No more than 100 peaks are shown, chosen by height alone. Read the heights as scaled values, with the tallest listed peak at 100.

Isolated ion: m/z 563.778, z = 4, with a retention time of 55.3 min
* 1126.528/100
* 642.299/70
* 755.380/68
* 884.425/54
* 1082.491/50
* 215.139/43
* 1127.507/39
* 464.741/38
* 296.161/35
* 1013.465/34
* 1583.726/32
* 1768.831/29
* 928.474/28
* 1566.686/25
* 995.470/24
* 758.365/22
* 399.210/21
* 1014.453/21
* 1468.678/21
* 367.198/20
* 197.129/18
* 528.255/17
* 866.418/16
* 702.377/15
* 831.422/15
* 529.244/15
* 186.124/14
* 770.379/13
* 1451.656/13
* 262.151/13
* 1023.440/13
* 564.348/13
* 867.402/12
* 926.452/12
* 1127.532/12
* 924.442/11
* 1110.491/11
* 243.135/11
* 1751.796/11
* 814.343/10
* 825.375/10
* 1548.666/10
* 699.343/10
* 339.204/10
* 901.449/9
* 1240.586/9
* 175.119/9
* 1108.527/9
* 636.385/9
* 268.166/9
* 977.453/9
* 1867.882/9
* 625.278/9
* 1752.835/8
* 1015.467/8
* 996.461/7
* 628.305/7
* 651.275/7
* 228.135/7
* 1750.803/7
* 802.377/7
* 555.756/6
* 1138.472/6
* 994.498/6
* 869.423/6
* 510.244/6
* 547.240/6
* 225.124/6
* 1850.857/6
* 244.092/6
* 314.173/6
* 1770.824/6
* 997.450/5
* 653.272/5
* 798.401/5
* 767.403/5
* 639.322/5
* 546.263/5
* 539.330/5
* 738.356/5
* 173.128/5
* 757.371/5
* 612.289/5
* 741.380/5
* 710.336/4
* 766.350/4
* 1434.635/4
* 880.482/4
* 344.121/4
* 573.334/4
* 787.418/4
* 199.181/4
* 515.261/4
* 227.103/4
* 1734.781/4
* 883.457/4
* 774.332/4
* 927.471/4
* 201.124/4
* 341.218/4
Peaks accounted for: 175.119: y1 +R, 262.151: y2 +S, 399.210: y3 +H, 528.255: y4 +E, 642.299: y5 +N, 755.380: y6 +L, 884.425: y7 +E, 1013.465: y8 +E, 1127.507: y9 +N, 1240.586: y10 +L, 1468.678: y13 +GGN, 1583.726: y14 +N[Deamidated], 1768.831: y16 +GK, 1867.882: y17 +V, 243.135: b2 +EL, 314.173: b3 +A, 510.244: y4-H2O, 625.278: y5-NH3, 738.356: y6-NH3, 866.418: y7-H2O, 867.402: y7-NH3, 1110.491: y9-NH3, 612.289: y10-NH3++, 1451.656: y13-NH3, 1566.686: y14-NH3, 1750.803: y16-H2O, 1751.796: y16-NH3, 1850.857: y17-NH3, 225.124: b2-H2O, 296.161: b3-H2O, 367.198: b4-H2O, 767.403: b8-NH3, 994.498: b11-H2O, 995.470: b11-NH3, 215.139: a2, 186.124: internal GK, 228.135: internal NL, 244.092: internal NE, 344.121: internal N[Deamidated]GGN
Putative peptide: ELAAVGKN[Deamidated]GGNLNEELNEHSR (90%)
Chemical formula: C92H150N30O36
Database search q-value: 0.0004
Measured neutral mass: 2251.083 Da

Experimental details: The sample: organism: Cuerna striata; material: spermatostyles (pooled from several males); extract: SDS-PAGE gel slice, in-gel tryptic digest; fraction: gel slice 2. Digestion protease: trypsin. Data were collected on Orbitrap Fusion Lumos.